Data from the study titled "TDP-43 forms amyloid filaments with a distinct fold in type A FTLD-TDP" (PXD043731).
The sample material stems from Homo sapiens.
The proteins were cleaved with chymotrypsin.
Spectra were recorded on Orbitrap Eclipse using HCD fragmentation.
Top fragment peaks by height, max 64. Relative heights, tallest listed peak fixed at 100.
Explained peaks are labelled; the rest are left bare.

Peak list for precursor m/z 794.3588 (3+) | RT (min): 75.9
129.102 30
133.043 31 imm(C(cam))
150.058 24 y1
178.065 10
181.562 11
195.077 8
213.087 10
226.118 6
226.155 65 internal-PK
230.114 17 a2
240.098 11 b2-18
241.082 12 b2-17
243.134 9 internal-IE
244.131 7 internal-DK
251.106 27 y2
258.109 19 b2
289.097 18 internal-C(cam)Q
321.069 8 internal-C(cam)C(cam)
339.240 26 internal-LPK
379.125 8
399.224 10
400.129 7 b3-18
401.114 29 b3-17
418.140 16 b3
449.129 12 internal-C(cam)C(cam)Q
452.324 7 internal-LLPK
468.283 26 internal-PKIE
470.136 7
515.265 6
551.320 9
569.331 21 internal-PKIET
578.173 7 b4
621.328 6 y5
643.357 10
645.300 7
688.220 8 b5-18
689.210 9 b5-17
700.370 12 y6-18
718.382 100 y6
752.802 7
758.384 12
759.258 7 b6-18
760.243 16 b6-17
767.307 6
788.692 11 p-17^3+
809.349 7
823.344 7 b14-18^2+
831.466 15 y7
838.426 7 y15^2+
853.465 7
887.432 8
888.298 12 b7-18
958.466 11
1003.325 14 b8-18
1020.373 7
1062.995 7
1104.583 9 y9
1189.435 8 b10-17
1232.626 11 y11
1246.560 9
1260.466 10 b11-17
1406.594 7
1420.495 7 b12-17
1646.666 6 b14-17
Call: QEC(cam)C(cam)QAEDKGAC(cam)LLPKIETM, 99%
PTMs: carbamidomethylation on C3, carbamidomethylation on C4 and carbamidomethylation on C12
Chemical formula: C96H161N27O35S4
Error: +0.6 ppm
Explained intensity: 75%
Backbone bonds with an ion: 11 of 19
From protein: Albumin (ALB, P02769)
Position in protein: 189-208
Precursor neutral mass: 2380.055 Da